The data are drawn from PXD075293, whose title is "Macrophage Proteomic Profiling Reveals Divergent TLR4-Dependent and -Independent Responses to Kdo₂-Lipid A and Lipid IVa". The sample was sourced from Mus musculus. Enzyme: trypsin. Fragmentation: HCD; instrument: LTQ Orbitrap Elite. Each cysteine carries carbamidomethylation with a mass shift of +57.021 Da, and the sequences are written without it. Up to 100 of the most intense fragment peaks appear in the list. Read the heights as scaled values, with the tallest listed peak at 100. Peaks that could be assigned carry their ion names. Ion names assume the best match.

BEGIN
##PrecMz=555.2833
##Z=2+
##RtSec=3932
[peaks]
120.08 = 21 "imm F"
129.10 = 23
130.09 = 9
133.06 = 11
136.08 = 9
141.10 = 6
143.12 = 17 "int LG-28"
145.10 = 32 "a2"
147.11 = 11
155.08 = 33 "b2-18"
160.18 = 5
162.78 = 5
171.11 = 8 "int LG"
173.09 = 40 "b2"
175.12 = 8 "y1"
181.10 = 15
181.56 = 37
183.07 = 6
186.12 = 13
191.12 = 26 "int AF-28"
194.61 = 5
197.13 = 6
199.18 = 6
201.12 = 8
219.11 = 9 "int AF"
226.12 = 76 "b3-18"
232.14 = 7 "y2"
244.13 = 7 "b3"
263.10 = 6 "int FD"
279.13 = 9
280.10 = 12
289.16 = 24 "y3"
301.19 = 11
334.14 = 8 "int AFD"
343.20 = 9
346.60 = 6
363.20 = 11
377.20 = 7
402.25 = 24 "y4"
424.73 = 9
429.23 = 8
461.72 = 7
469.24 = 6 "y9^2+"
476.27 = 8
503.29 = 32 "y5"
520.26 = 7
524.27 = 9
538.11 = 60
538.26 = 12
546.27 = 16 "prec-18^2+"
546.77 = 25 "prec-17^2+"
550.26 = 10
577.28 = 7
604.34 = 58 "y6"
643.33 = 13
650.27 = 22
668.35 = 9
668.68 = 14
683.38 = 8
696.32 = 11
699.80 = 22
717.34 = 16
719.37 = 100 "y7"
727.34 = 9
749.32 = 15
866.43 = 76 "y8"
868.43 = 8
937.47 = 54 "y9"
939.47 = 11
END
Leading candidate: ATAFDTTLGGR
Posterior probability: 99%
PTMs: none; Theoretical neutral mass: 1108.5513 Da; Matched intensity: 57%; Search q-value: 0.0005; Protein match: Heat shock 70 kDa protein 4 (Hspa4, Q61316); Location: 224-234; Organism: Mus musculus; Measured neutral mass: 1108.552 Da; Termini: one end was not made by the enzyme; Stretches of unproven order: A1-T2